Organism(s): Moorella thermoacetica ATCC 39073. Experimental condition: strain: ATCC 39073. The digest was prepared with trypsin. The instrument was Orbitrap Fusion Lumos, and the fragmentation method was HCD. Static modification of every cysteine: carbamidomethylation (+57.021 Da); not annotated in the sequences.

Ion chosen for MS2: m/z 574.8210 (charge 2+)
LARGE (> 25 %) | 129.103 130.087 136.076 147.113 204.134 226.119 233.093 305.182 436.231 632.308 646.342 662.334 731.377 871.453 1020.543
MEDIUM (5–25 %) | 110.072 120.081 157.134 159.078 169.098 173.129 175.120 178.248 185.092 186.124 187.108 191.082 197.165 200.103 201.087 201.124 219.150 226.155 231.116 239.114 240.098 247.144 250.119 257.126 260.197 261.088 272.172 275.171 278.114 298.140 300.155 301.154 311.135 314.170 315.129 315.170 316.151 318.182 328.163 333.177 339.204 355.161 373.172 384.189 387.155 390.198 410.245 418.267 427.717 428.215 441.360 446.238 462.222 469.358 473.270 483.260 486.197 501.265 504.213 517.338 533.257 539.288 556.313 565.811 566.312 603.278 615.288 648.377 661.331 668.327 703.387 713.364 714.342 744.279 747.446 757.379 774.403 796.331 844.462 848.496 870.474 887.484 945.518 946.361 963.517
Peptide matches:
  KGDTVMVITGK | confident, 99%
Modified residues: none; Formula: C49H89N13O16S; Error: +0.3 ppm; Matched intensity: 40%; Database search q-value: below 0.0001; Order taken from the database: none
Assignments:
mz,ion
129.103,y1-H2O
130.087,y1-NH3
147.113,y1
169.098,b2-NH3
186.124,b2
187.108,y2-NH3
204.134,y2
298.140,internal DTV-H2O
301.154,b3
305.182,y3
316.151,internal DTV
373.172,internal GDTV
384.189,b4-H2O
418.267,y4
473.270,a5
483.260,b5-H2O
501.265,b5
517.338,y5
565.811,p-H2O^2
566.312,p-NH3^2
615.288,b6-NH3
632.308,b6
648.377,y6
713.364,b7-H2O
731.377,b7
747.446,y7
844.462,b8
848.496,y8
945.518,b9
963.517,y9
1020.543,y10